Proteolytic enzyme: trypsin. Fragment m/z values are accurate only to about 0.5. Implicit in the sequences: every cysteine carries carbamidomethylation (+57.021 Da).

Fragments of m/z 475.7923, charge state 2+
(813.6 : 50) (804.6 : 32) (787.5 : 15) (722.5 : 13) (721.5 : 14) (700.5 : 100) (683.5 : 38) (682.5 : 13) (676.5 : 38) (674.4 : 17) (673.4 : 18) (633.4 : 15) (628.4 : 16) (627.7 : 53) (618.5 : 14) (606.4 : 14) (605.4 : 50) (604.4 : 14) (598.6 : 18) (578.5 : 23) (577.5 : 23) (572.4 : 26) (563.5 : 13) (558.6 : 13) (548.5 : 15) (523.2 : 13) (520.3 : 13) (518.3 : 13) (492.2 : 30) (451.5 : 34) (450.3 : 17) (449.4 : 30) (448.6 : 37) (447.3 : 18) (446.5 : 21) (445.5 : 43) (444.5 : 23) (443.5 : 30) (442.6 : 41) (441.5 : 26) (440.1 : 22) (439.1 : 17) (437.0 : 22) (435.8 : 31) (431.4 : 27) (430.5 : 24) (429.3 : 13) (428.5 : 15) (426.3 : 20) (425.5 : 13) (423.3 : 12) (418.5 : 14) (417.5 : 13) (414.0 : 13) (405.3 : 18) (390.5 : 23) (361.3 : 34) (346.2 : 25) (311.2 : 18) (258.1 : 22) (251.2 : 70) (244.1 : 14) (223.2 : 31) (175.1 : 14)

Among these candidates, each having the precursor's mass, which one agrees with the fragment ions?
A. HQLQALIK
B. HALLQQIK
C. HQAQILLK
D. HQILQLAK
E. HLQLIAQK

It is E, HLQLIAQK.

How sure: 99%
Ions assigned:
  223.2 a2
  251.2 b2
  346.2 y3
  361.3 b3-18
  572.4 y5
  605.4 b5
  606.4 b5 13C
  676.5 b6
  700.5 y6
  787.5 b7-17
  804.6 b7
  813.6 y7